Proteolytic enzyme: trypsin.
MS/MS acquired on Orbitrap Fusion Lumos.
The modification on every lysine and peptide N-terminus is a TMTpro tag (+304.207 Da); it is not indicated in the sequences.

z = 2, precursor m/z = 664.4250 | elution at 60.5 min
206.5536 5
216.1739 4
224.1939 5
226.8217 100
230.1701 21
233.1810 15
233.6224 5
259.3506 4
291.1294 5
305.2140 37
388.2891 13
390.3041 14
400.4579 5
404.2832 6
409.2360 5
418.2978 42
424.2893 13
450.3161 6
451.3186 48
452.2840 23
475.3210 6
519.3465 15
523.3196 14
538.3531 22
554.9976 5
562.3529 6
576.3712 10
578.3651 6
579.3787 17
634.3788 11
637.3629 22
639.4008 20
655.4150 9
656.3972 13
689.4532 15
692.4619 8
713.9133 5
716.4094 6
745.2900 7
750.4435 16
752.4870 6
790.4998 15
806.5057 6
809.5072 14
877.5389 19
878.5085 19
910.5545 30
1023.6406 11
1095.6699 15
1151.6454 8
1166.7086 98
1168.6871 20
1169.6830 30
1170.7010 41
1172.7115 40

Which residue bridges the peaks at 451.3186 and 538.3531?
The observed gap, 87.0345, agrees with the residue mass of serine (S), 87.0320.

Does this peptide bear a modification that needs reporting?
None to report.

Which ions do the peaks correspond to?
451.3186 [y1 +K] | 538.3531 [y2 +S] | 639.4008 [y3 +T] | 752.4870 [y4 +L] | 809.5072 [y5 +G] | 910.5545 [y6 +T] | 418.2978 [b1 +I] | 519.3465 [b2 +T] | 576.3712 [b3 +G] | 689.4532 [b4 +L] | 790.4998 [b5 +T] | 877.5389 [b6 +S] | 390.3041 [a1] | 655.4150 [prec-H2O^2] | 305.2140 [cleaved tag]

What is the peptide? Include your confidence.
ITGLTSK
Probability correct: 99%
Not ruled out: none